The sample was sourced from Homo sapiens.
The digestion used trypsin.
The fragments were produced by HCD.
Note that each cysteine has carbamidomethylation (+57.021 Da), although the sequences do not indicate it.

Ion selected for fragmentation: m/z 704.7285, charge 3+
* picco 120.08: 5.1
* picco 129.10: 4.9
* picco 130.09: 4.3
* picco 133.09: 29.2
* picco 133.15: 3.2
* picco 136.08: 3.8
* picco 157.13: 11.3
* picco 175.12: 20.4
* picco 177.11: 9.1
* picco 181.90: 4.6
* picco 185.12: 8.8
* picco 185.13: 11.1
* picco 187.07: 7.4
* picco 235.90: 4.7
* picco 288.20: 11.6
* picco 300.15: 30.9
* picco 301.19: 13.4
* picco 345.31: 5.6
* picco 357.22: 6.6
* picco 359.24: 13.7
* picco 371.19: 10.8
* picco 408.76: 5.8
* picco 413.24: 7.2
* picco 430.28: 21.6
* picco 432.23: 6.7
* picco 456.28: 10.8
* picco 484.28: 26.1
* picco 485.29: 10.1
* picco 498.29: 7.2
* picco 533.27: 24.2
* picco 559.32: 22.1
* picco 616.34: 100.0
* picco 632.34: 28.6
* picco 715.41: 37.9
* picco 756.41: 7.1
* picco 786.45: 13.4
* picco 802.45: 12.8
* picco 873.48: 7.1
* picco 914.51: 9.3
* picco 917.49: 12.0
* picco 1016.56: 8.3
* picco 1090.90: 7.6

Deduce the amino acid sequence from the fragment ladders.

Precursor: m/z 704.7285; charge: 3+; neutral mass: 2111.164 Da.

For the y series, read from the C-terminus and start from water plus a proton (19.018):
y1 175.12: +156.10 = R
y2 288.20: +113.08 = L/I
y3 359.24: +71.04 = A
y4 430.28: +71.04 = A
y5 559.32: +129.04 = E
y6 616.34: +57.02 = G
y7 715.41: +99.07 = V
y8 786.45: +71.04 = A
y9 917.49: +131.04 = M
y10 1016.56: +99.07 = V
Going from the last y ion to the whole peptide (MH+): 1095.61 = a gap of unknown composition

The b-ion series, read from the N-terminus, with a start of 1.007 (one proton):
b ion 187.07: +186.06 = possibly W, or A + D, or E + G (order not shown)
b ion 300.15: +113.08 = L/I
b ion 371.19: +71.04 = A
b ion 484.28: +113.09 = L/I

b 484.28 plus y 1016.56 differs from the neutral mass plus two protons by 612.34 = a gap of unknown composition

Result: <186.06>LAL<612.34>VMAVGEAALR, incomplete where a mass is shown. Read L as L or I.

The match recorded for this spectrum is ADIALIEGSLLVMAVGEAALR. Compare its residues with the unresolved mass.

AD weighs 186.064, for the gap of 186.06.
IEGSLL weighs 612.348, for the gap of 612.34.
The peptide's calculated mass is 2111.166 Da.

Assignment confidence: 0.99
Ion assignments:
  616.34 y6
  715.41 y7
  300.15 b3
  484.28 b5
  559.32 y5
  430.28 y4
  175.12 y1
  359.24 y3
  786.45 y8
  917.49 y9
  288.20 y2
  157.13 int(IA-28)
  185.13 int(IA)
  371.19 b4
  456.28 a5
  1016.56 y10
  187.07 b2
  413.24 int(DIAL)